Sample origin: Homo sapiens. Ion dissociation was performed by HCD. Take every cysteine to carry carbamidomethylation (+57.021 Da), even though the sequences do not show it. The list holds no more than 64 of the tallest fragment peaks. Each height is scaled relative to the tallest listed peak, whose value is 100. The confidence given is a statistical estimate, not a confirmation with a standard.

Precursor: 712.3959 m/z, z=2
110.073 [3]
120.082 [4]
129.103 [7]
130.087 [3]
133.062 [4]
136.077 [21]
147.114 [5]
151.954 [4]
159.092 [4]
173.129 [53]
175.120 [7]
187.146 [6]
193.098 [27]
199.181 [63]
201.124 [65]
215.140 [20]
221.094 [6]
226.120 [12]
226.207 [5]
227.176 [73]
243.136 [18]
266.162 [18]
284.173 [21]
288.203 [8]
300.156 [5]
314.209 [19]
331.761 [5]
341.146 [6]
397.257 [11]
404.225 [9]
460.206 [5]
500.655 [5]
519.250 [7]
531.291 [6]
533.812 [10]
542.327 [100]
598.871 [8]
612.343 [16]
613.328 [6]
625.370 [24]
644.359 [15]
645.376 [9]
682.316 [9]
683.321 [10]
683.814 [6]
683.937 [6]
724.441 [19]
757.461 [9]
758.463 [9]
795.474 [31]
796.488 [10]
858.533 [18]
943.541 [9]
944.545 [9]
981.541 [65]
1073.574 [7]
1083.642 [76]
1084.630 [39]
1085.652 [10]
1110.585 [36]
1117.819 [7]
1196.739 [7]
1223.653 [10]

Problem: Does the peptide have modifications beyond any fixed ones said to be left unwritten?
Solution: No, none to report.

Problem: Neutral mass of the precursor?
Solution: It is 1422.777 Da, since (m/z − 1.00728) × 2 gives that value.

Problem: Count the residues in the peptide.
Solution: 13 residues.

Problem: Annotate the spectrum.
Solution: 110.073 -> imm(H); 129.103 -> y1-H2O; 130.087 -> y1-NH3; 147.114 -> y1; 173.129 -> a2; 201.124 -> b2; 266.162 -> y2-H2O; 284.173 -> y2; 300.156 -> int(LEG); 314.209 -> b3; 397.257 -> y3; 612.343 -> y11(2+); 625.370 -> y5; 724.441 -> y6; 795.474 -> y7; 981.541 -> y9; 1110.585 -> y10

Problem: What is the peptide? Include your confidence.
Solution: SLLEGEAVEVIHK
Assignment confidence: 0.99